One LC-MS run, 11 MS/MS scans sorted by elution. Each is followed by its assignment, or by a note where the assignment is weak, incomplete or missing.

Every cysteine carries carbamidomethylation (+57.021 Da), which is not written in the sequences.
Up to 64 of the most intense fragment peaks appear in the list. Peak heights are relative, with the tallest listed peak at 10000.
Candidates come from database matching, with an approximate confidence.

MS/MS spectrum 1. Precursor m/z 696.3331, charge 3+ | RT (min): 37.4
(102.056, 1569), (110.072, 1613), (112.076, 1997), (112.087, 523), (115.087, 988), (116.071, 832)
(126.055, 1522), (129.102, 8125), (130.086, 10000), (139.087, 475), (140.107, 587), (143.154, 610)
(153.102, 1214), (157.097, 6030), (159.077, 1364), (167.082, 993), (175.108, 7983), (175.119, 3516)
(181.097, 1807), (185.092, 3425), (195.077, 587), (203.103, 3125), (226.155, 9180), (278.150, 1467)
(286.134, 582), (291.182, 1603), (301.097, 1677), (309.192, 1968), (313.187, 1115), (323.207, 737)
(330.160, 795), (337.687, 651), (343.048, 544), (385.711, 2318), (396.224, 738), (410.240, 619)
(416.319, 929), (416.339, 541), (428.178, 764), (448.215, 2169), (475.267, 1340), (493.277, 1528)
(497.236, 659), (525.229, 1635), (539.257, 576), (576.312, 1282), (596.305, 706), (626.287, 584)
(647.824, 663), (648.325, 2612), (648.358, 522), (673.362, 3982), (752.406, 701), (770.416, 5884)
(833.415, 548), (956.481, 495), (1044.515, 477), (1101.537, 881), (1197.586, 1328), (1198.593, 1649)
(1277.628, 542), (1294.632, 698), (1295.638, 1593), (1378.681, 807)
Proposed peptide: TTPSPKT[+79.9663]PPGSGEPPKSGER, 0.70; TTPS[+79.9663]PKTPPGSGEPPKSGER, 0.15; TT[+79.9663]PSPKTPPGSGEPPKSGER, 0.10
Organism: Mus musculus
Precursor neutral mass: 2085.977 Da
Labelled peaks (first sequence): 102.056: imm(E), 112.087: imm(R-NH3), 175.108: a2, 175.119: y1, 181.097: y3²⁺, 185.092: b2-H2O, 203.103: b2, 313.187: int(SPK), 323.207: int(PPK), 385.711: y7²⁺, 410.240: int(PSPK), 428.178: int(PGSGE), 448.215: y4, 525.229: int(PPGSGE), 576.312: y5, 596.305: int(PPKSGE), 647.824: y13²⁺, 673.362: y6, 752.406: y7-H2O, 770.416: y7, 956.481: y9, 1197.586: y12, 1198.593: y12 13C, 1294.632: y13

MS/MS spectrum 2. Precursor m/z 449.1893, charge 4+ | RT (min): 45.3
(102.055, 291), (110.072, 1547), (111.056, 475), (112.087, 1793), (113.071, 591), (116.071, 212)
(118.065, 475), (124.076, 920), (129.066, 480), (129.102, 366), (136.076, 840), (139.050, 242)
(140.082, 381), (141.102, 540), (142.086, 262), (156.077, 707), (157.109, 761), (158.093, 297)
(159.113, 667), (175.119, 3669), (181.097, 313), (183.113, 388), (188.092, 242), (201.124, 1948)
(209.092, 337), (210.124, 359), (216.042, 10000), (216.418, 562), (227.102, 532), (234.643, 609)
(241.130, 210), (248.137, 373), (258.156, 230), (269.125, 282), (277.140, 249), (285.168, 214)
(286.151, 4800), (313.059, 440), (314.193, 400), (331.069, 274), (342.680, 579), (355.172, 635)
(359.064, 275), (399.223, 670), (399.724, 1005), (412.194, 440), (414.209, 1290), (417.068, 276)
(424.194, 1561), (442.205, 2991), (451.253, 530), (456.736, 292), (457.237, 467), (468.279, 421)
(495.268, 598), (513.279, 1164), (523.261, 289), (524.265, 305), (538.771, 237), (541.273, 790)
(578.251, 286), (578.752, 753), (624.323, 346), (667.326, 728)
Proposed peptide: RES[+79.9663]SVY[+79.9663]DISEHRR, 0.60; RESS[+79.9663]VY[+79.9663]DISEHRR, 0.35
Organism: Mus musculus
Precursor neutral mass: 1792.728 Da
Labelled peaks (first sequence): 102.055: imm(E), 110.072: imm(H), 112.087: imm(R-NH3), 136.076: imm(Y), 157.109: y1-H2O, 158.093: y1-NH3, 175.119: y1, 216.042: imm(Y(ph)), 234.643: y3²⁺, 258.156: a2, 269.125: b2-NH3, 286.151: b2, 314.193: y2-NH3, 342.680: y5²⁺, 355.172: b3-H3PO4, 399.223: y6²⁺, 442.205: b4-H3PO4, 451.253: y3-NH3, 456.736: y7²⁺, 468.279: y3, 541.273: b5-H3PO4, 578.251: y8²⁺, 667.326: y5-NH3

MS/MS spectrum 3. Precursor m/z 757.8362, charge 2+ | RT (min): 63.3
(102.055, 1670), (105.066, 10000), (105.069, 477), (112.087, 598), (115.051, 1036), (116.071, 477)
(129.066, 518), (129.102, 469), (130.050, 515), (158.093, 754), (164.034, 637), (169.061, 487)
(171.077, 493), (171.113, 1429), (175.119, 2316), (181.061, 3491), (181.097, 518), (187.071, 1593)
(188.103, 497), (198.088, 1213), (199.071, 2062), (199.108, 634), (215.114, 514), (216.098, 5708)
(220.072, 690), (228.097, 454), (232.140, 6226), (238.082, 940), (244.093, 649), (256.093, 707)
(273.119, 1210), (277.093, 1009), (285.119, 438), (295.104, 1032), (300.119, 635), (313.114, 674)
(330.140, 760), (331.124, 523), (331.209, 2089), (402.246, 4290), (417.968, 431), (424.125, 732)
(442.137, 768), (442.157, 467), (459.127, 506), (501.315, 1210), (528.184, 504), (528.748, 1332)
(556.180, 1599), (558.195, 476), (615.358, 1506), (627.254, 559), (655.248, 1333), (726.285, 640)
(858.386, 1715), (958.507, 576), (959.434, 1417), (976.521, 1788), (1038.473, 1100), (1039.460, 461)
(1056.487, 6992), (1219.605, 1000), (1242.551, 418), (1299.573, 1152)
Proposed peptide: SQGGEPTY[+79.9663]NVAVGR, 0.99
Mods: phosphorylation on Y8
Formula: C60H96N19O25P
Calculated monoisotopic mass: 1513.6562 Da
Backbone bonds with an ion: 12 of 13
Organism: Mus musculus
Precursor neutral mass: 1513.658 Da
Labelled peaks: 102.055: imm(E), 112.087: imm(R-NH3), 115.051: int(GG), 158.093: y1-NH3, 169.061: int(GE-H2O), 171.113: int(VA), 175.119: y1, 181.097: int(PT-H2O), 187.071: int(GE), 188.103: a2, 198.088: b2-H2O, 199.071: b2-NH3, 199.108: int(PT), 215.114: y2-NH3, 216.098: b2, 232.140: y2, 244.093: int(GGE), 256.093: b3-NH3, 273.119: b3, 313.114: b4-NH3, 330.140: b4, 331.209: y3, 402.246: y4, 424.125: int(PTY[+79.9663]-H2O), 442.137: int(PTY[+79.9663]), 442.157: b5-NH3, 459.127: int(TY[+79.9663]N), 501.315: y5, 528.184: int(Y[+79.9663]NVA), 528.748: y9²⁺, 556.180: int(PTY[+79.9663]N), 558.195: int(TY[+79.9663]NV), 615.358: y6, 655.248: int(PTY[+79.9663]NV), 726.285: int(PTY[+79.9663]NVA), 858.386: y7, 959.434: y8, 1038.473: y9-H2O, 1039.460: y9-NH3, 1056.487: y9, 1242.551: y11, 1299.573: y12

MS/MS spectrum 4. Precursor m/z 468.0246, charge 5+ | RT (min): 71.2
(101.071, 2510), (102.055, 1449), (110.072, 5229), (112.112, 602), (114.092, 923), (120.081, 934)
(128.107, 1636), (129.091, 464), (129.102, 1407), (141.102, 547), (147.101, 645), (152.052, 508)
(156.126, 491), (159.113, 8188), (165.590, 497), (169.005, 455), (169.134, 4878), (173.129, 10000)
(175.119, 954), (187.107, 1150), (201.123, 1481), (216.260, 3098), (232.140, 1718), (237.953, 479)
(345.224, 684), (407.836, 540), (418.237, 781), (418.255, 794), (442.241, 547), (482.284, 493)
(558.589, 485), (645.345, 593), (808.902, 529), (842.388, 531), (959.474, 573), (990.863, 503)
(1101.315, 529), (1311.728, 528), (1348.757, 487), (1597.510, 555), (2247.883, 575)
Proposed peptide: TVS[+79.9663]VPVEGRPHGEHEYHLGR, 0.70; TVSVPVEGRPHGEHEY[+79.9663]HLGR, 0.15
Organism: Mus musculus
Precursor neutral mass: 2335.087 Da
Labelled peaks (first sequence): 102.055: imm(E), 110.072: imm(H), 173.129: a2, 175.119: y1, 201.123: b2, 232.140: y2, 345.224: y3, 442.241: int(VEGR), 482.284: y4, 645.345: y5

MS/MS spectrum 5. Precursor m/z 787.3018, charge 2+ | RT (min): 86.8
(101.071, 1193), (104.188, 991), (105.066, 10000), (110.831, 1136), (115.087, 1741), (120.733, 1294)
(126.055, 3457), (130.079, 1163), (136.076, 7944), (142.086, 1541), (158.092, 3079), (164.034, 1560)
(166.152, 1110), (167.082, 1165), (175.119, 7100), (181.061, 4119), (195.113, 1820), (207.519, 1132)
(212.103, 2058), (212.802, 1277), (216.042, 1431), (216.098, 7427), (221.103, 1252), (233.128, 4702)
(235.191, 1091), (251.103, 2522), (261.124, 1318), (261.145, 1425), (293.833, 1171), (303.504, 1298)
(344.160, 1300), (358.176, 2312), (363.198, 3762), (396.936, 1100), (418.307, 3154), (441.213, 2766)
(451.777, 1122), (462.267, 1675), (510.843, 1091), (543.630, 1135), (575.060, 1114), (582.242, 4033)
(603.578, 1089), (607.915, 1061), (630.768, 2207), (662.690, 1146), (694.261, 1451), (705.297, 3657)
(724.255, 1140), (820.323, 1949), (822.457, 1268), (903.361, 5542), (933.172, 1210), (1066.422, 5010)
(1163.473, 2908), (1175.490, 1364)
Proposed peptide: SQPPYT[+79.9663]DY[+79.9663]VSTR, 0.99
Mods: phosphorylation on T6 and phosphorylation on Y8
Formula: C62H94N16O28P2
Calculated monoisotopic mass: 1572.5899 Da
Backbone bonds with an ion: 6 of 11
Organism: Mus musculus
Precursor neutral mass: 1572.589 Da
Labelled peaks: 101.071: imm(Q), 136.076: imm(Y), 158.092: y1-NH3, 175.119: y1, 195.113: int(PP), 216.042: imm(Y(ph)), 216.098: b2, 233.128: int(PY-CO), 261.124: int(PY), 358.176: int(PPY), 363.198: y3, 462.267: y4, 582.242: y9-H3PO4²⁺, 630.768: y10-H3PO4²⁺, 705.297: y5, 820.323: y6, 903.361: y7-H3PO4, 1066.422: y8-H3PO4, 1163.473: y9-H3PO4

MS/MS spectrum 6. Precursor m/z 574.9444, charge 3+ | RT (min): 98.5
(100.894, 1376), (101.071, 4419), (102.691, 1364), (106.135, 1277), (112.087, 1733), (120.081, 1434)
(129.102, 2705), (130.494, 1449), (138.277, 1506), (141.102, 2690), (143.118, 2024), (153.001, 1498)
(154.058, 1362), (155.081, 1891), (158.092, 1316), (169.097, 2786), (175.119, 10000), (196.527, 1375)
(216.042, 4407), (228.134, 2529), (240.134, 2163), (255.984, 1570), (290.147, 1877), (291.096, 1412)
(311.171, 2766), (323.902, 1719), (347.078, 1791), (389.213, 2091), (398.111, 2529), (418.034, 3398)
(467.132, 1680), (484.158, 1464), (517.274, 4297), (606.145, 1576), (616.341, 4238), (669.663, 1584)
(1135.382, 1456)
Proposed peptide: APAAIGPY[+79.9663]SQAVQVDR, 0.65; APAAIGPYS[+79.9663]QAVQVDR, 0.35
Organism: Mus musculus
Precursor neutral mass: 1721.811 Da
Labelled peaks (first sequence): 101.071: imm(Q), 112.087: imm(R-NH3), 141.102: a2, 158.092: y1-NH3, 169.097: b2, 175.119: y1, 216.042: imm(Y(ph)), 240.134: b3, 290.147: y2, 311.171: b4, 389.213: y3, 398.111: int(GPY[+79.9663]), 517.274: y4, 616.341: y5

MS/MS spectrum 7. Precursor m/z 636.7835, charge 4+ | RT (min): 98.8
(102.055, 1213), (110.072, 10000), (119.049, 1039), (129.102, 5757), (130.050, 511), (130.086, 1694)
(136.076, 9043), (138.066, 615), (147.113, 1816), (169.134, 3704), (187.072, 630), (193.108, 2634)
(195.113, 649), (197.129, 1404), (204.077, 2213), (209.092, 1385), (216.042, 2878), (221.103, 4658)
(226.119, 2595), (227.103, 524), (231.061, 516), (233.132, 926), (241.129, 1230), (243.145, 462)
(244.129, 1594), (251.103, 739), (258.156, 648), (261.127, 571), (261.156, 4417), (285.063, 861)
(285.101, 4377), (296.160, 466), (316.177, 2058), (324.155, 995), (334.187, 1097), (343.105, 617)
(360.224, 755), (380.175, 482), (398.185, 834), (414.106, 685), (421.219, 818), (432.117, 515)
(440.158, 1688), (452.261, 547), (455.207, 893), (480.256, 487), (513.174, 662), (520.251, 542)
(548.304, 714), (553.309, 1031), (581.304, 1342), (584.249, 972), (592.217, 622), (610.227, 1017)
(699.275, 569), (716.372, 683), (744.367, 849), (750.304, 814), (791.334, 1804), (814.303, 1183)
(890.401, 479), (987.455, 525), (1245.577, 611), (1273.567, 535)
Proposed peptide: HM[+15.9949]LGEDDYTRPPEPVY[+79.9663]STVNK, 0.99
Mods: oxidation on M2 and phosphorylation on Y16
Formula: C107H163N28O40PS
Calculated monoisotopic mass: 2543.1040 Da
Backbone bonds with an ion: 13 of 20
Organism: Mus musculus
Precursor neutral mass: 2543.105 Da
Labelled peaks: 102.055: imm(E), 110.072: imm(H), 129.102: y1-H2O, 130.086: y1-NH3, 136.076: imm(Y), 147.113: y1, 169.134: int(PV-CO), 187.072: int(GE), 195.113: int(PP), 197.129: int(PV), 209.092: int(PE-H2O), 216.042: imm(Y(ph)), 221.103: b2-CH4SO, 227.103: int(PE), 231.061: int(DD), 233.132: int(M[+15.9949]L-CO), 243.145: y2-H2O, 244.129: y2-NH3, 258.156: int(TR), 261.127: int(M[+15.9949]L), 261.156: y2, 285.101: b2, 324.155: int(PPE), 334.187: b3-CH4SO, 343.105: int(VY[+79.9663]), 360.224: y3, 380.175: b3-H2O, 398.185: b3, 414.106: int(Y[+79.9663]ST-H2O), 421.219: int(YTR), 432.117: int(Y[+79.9663]ST), 440.158: int(PVY[+79.9663]), 452.261: int(TRPP), 455.207: b4, 480.256: int(RPPE), 520.251: b5-CH4SO, 548.304: y5, 584.249: b5, 699.275: b6, 750.304: b7-CH4SO, 791.334: y6, 814.303: b7, 890.401: y7, 987.455: y8

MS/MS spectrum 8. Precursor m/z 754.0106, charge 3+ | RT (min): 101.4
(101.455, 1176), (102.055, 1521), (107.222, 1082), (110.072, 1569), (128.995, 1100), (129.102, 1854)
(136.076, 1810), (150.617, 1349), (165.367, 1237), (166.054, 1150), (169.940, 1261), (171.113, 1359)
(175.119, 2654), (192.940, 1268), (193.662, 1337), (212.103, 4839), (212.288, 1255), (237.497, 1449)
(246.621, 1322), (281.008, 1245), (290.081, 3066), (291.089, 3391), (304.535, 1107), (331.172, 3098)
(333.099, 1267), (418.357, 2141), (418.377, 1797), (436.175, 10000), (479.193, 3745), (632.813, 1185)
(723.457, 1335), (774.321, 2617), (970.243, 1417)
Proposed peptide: unknown
Precursor neutral mass: 2259.010 Da

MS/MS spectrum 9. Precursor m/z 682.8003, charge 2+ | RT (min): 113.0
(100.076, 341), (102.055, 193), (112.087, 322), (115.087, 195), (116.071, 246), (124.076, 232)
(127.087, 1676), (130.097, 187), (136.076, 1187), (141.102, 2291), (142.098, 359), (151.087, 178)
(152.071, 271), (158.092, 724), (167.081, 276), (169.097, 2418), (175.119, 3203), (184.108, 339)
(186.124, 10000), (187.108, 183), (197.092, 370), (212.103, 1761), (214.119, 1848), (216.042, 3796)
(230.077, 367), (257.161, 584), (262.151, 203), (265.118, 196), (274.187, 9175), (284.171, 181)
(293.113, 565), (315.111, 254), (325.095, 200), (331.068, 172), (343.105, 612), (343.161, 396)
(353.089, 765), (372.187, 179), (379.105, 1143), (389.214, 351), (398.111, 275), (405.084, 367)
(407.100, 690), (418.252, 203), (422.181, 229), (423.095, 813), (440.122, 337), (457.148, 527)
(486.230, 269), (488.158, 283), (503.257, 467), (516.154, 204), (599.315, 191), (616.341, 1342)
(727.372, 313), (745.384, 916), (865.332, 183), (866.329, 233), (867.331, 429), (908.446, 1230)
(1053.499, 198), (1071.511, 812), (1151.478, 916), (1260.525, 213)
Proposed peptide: NVY[+79.9663]YELNDVR, 0.99
Mods: phosphorylation on Y3
Formula: C57H86N15O22P
Calculated monoisotopic mass: 1363.5809 Da
Backbone bonds with an ion: 8 of 9
Precursor neutral mass: 1363.586 Da
Labelled peaks: 102.055: imm(E), 112.087: imm(R-NH3), 136.076: imm(Y), 158.092: y1-NH3, 175.119: y1, 186.124: a2, 197.092: b2-NH3, 214.119: b2, 216.042: imm(Y(ph)), 230.077: int(ND), 257.161: y2-NH3, 265.118: int(YE-CO), 274.187: y2, 293.113: int(YE), 315.111: int(VY[+79.9663]-CO), 343.105: int(VY[+79.9663]), 343.161: int(LND), 372.187: y3-NH3, 379.105: int(Y[+79.9663]Y-CO), 389.214: y3, 407.100: int(Y[+79.9663]Y), 440.122: b3-NH3, 457.148: b3, 486.230: y4-NH3, 503.257: y4, 599.315: y5-NH3, 616.341: y5, 727.372: y6-H2O, 745.384: y6, 908.446: y7, 1151.478: y8

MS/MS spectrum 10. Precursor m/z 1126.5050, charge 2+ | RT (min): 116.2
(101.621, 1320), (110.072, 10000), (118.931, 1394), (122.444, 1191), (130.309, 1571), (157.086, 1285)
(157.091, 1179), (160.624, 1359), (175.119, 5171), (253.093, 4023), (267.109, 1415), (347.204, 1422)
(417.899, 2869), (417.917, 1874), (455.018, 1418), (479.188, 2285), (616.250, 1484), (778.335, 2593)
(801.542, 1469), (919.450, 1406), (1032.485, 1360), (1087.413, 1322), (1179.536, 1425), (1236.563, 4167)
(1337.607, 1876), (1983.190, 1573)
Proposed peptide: IADPEHDHTGFLTEY[+79.9663]VATR, 0.90
Mods: phosphorylation on Y15
Formula: C96H143N26O35P
Calculated monoisotopic mass: 2250.9947 Da
Backbone bonds with an ion: 7 of 18
Organism: Mus musculus
Precursor neutral mass: 2250.995 Da
Labelled peaks: 110.072: imm(H), 175.119: y1, 253.093: int(HD), 267.109: int(EH), 347.204: y3, 479.188: int(DPEH), 616.250: int(PEHDH), 778.335: b7, 1032.485: y8, 1179.536: y9, 1236.563: y10, 1337.607: y11

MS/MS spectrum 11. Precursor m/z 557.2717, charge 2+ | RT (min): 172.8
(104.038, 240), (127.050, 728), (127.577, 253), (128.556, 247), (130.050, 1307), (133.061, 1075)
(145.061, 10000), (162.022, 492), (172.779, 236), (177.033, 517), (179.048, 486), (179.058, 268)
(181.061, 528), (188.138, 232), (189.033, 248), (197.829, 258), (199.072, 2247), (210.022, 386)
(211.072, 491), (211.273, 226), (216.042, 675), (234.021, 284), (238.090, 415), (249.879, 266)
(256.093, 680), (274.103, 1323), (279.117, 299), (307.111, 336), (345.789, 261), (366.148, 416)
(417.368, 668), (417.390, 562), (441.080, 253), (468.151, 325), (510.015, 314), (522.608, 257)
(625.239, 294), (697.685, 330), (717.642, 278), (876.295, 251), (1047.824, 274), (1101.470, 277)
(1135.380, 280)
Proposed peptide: unassigned
Precursor neutral mass: 1112.529 Da

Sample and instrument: This sample is of Mus musculus origin. The sample: method: TMT labelled, phosphopeptide enrichment, LC-MS/MS; extract: phosphotyrosine enrichment. Protease: trypsin. The method of fragmentation was HCD.